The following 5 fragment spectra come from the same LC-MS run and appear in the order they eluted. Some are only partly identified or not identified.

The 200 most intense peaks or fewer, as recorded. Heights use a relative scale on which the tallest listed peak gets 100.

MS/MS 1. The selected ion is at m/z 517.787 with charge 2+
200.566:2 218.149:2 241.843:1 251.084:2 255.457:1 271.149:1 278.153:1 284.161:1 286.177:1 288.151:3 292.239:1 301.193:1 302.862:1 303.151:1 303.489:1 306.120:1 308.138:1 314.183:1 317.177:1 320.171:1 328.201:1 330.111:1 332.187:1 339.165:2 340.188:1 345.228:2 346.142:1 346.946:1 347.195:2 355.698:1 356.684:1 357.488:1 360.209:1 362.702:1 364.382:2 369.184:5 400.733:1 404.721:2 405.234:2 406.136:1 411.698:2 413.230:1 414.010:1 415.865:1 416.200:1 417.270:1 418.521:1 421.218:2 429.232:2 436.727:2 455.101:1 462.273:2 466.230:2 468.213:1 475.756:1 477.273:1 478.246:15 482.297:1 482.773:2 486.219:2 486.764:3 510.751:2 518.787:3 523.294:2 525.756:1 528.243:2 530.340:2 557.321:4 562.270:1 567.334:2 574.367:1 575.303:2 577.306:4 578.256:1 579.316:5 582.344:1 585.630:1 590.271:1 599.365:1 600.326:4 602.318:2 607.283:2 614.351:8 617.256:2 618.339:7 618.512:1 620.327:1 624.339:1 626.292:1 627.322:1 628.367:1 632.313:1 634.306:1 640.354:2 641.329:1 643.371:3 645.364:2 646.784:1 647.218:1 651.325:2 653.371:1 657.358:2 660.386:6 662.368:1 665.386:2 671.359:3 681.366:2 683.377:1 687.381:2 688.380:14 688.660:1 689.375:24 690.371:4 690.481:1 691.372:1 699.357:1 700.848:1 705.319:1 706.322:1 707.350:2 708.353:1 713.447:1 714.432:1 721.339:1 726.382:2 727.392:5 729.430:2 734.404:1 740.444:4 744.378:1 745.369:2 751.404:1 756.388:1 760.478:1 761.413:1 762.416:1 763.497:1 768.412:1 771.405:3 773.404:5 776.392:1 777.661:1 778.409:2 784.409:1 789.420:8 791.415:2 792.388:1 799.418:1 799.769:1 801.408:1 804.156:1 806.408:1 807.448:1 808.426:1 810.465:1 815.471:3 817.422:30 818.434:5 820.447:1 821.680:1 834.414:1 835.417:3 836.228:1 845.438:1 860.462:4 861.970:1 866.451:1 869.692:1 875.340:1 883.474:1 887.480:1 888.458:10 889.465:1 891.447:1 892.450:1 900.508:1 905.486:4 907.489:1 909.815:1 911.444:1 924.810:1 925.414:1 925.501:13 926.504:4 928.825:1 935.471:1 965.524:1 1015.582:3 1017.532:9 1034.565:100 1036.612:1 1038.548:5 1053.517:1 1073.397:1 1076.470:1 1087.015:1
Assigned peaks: 218.149 y2+ +AK, 347.195 y3+ +E, 557.321 y5+ +PL, 614.351 y6+ +G, 308.138 b3+ +HT[-18.0106]S, 421.218 b4+ +L, 478.246 b5+ +G, 575.303 b6+ +P, 288.151 b6++, 688.380 b7+ +L, 817.422 b8+ +E, 888.458 b9+ +A, 799.418 b8-H2O+, 660.386 a7+, 860.462 a9+, 1034.565 precursor+, 284.161 internal T[-18.0106]SL, 340.188 internal PLE, 889.465 b9+ isotope
Potential peptides:
- HT[-18.0106]SLGPLEAK	45%
- HTS[-18.0106]LGPLEAK	40%
Same sequence; the site is what is uncertain.
Organism: Homo sapiens | Measured neutral mass: 1033.559 Da

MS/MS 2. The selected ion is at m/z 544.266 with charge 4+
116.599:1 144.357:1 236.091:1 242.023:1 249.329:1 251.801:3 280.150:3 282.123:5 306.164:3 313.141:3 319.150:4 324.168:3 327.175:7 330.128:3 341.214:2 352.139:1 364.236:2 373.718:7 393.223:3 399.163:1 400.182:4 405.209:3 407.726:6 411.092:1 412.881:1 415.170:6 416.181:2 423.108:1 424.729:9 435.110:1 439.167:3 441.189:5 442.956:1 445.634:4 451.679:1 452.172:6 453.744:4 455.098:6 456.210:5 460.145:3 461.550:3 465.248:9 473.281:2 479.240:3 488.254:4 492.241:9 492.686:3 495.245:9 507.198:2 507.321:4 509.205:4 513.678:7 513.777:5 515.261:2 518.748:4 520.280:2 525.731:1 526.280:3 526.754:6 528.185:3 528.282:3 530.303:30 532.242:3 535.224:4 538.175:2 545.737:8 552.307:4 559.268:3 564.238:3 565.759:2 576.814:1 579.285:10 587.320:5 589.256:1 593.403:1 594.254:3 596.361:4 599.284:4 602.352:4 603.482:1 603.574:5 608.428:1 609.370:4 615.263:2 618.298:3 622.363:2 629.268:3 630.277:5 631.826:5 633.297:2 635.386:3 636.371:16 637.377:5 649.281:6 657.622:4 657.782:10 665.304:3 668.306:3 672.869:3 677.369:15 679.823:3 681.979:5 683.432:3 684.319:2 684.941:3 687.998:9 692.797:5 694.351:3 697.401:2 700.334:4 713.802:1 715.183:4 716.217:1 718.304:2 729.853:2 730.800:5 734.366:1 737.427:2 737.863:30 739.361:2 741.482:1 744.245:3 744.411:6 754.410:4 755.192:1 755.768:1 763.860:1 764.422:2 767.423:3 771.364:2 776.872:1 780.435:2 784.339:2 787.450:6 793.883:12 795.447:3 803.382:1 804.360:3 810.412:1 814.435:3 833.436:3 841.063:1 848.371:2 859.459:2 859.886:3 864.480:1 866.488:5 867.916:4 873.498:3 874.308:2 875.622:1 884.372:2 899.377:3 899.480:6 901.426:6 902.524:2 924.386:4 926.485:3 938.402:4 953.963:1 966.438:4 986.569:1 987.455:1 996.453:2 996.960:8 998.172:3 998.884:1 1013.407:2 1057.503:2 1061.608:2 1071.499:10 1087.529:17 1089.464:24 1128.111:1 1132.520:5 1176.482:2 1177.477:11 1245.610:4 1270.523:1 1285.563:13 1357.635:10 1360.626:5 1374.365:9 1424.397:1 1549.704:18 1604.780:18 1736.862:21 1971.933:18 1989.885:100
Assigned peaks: 473.281 y4+, 530.303 y5+ +G, 677.369 y6+ +F, 814.435 y7+ +H, 407.726 y7++, 631.826 y10++ +REY, 737.863 y12++ +PD, 492.241 y12+++, 867.916 y14++ +ME, 700.334 b7+, 599.284 b11++, 1360.626 b12+ +Y, 1245.610 y10-NH3+, 793.883 y13-NH3++, 1087.529 precursor++
Potential peptides:
- IVS[-18.0106]SAMEPDREYHFGQAVR	15%
- IVSS[-18.0106]AMEPDREYHFGQAVR	15%
Same sequence; the site is what is uncertain.
Measured neutral mass: 2173.035 Da

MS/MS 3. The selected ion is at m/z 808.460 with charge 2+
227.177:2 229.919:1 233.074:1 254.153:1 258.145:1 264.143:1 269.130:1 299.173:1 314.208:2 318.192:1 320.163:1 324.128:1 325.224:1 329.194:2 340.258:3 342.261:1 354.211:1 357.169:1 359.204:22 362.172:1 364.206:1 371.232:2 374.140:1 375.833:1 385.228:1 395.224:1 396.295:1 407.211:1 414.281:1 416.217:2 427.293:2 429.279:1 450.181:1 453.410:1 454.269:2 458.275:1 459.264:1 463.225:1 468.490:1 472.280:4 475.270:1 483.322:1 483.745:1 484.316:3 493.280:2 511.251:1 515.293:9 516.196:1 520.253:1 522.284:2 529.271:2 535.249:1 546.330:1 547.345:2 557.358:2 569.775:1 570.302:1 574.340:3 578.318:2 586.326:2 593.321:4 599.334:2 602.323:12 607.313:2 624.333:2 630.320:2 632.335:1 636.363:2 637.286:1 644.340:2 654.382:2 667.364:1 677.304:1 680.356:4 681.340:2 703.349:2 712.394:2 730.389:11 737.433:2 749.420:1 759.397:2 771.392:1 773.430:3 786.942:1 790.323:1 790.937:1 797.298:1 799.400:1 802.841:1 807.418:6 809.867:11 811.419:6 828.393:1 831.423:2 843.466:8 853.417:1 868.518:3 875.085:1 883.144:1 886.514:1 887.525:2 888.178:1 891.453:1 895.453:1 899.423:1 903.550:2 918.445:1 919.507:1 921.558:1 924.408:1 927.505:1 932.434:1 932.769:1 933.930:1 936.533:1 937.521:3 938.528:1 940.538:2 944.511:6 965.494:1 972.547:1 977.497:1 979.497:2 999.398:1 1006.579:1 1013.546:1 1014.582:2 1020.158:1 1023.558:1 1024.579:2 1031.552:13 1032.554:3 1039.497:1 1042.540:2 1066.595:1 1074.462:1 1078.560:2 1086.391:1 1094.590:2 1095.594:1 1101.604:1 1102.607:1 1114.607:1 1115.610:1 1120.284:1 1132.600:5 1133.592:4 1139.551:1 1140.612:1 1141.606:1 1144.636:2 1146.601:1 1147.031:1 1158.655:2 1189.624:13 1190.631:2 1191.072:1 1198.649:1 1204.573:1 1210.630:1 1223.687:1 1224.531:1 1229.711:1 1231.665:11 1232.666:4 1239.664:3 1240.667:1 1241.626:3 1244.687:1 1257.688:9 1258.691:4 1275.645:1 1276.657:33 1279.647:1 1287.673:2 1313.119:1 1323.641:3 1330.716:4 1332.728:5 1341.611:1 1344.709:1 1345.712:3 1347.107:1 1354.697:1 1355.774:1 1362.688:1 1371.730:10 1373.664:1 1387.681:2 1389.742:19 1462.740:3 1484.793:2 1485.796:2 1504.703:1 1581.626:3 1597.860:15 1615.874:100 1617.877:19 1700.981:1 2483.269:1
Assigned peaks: 773.430 y8+, 1102.607 y11+ +LSE, 1189.624 y12+ +S, 1276.657 y13+ +S, 1389.742 y14+ +I, 227.177 b2+ +LL, 340.258 b3+ +I, 427.293 b4+ +S, 843.466 b8+, 1371.730 b14+, 1484.793 b15+ +I, 314.208 y3-H2O+, 1190.631 y12+ isotope, 1485.796 b15+ isotope
Potential peptides:
- LLISSLSESPASVSIL	45%
Measured neutral mass: 1614.905 Da

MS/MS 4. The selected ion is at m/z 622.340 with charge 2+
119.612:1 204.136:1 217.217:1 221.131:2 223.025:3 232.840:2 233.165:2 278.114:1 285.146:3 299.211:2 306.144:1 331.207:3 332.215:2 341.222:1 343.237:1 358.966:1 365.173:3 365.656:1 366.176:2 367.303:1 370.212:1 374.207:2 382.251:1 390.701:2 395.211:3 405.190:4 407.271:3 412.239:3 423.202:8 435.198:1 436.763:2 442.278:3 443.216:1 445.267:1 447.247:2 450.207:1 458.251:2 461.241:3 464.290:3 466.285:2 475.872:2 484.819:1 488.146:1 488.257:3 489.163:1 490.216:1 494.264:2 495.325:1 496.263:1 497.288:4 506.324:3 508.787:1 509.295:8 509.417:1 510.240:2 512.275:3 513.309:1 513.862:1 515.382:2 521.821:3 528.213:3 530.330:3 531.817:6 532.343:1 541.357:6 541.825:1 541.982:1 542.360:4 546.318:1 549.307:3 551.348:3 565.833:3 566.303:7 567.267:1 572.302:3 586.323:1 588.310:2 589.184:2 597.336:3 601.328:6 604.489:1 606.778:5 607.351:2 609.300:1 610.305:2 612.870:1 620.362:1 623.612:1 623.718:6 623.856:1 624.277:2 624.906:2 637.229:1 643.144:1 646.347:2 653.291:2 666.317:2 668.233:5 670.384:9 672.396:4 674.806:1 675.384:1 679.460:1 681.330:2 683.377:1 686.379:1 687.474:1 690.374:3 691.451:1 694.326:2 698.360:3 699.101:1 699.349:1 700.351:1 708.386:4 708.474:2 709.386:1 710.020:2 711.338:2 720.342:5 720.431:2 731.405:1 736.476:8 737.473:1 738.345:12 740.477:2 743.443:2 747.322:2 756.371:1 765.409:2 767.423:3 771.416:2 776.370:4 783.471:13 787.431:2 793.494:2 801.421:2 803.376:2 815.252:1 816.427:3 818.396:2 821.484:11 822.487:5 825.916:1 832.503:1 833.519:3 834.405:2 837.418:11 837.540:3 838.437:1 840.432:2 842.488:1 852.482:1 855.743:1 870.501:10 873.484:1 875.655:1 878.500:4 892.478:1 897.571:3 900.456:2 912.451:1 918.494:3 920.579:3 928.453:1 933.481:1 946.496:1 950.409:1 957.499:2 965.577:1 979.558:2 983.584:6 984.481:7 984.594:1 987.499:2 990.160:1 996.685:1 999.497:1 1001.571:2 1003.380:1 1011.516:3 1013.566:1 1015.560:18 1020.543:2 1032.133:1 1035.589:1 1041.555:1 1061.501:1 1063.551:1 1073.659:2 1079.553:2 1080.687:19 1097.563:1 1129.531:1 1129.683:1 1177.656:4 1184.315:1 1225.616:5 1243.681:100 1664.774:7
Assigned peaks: 407.271 y3+ +FLK, 506.324 y4+ +V, 708.386 y6+ +SD, 821.484 y7+ +L, 1015.560 y8+ +H[+57.0215], 423.202 b3+ +DLH[+57.0215], 738.345 b6+ +LSD, 837.418 b7+ +V, 984.481 b8+ +F, 1097.563 b9+ +L, 690.374 y6-H2O+, 405.190 b3-H2O+, 720.342 b6-H2O+, 1079.553 b9-H2O+, 395.211 a3+, 1243.681 precursor+, 709.386 y6+ isotope, 822.487 y7+ isotope
Potential peptides:
- DLH[+57.0215]LSDVFLK	75%
Measured neutral mass: 1242.665 Da

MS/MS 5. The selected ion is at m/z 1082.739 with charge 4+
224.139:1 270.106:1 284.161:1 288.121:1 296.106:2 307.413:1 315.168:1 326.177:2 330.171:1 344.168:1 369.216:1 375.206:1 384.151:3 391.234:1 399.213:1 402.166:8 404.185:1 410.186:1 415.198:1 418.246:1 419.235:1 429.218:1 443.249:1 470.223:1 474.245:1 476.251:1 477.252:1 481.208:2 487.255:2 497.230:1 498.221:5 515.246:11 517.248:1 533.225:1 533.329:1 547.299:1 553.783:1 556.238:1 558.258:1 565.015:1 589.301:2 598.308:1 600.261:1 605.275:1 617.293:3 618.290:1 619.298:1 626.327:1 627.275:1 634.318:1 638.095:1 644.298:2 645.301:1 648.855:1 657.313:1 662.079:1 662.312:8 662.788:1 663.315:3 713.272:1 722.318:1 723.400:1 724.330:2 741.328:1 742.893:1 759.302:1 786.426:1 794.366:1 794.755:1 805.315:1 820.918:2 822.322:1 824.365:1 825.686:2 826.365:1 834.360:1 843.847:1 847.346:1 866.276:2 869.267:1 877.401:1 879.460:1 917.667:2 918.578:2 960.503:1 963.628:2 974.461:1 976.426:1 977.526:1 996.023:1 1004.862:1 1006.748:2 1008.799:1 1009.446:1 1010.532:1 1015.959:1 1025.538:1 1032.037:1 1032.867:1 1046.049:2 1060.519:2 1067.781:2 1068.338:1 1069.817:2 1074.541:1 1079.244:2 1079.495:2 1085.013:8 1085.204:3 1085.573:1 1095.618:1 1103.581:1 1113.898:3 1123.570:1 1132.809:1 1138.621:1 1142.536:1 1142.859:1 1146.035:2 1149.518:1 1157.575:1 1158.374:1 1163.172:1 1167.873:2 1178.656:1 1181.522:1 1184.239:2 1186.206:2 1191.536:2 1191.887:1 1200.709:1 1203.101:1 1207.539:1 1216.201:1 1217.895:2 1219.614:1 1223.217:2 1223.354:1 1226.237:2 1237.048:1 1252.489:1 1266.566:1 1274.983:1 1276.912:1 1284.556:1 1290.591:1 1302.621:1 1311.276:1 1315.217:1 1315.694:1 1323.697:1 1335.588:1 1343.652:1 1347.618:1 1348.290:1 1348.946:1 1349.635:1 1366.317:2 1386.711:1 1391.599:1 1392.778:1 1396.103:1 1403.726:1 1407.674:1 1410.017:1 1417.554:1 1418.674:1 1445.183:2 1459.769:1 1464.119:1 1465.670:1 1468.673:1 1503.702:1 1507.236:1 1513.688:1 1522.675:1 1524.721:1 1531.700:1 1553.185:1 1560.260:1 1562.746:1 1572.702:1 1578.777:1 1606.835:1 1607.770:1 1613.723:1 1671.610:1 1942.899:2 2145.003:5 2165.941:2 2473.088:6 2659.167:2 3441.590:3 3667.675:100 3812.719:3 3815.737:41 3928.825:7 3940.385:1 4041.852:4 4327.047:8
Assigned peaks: 1009.446 y9+, 1015.959 y18++, 2473.088 y22+, 1237.048 y22++, 2659.167 y23+ +W, 1347.618 y35+++, 288.121 b3+ +DTA, 402.166 b4+ +N, 515.246 b5+ +L, 1085.013 b19++, 1553.185 b27++, 384.151 b4-H2O+, 498.221 b5-NH3+, 487.255 a5+
Potential peptides:
- DTANLFPQ[-17.0265]TSLTLHM[+15.9949]WPDTEGTFNVEC[+57.0215]LTTDHYTGGMK	20%
- DTANLFP[+15.9949]Q[-17.0265]TSLTLHMWPDTEGTFNVEC[+57.0215]LTTDHYTGGMK	5%
- DTANLFPQ[-17.0265]TSLTLHMW[+15.9949]PDTEGTFNVEC[+57.0215]LTTDHYTGGMK	5%
Same sequence; the site is what is uncertain.
Measured neutral mass: 4326.927 Da

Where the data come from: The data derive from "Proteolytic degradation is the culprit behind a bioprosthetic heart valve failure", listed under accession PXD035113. The sample analysed here came from Homo sapiens. Peptides were generated by digestion with trypsin. For these measurements the instrument was maXis.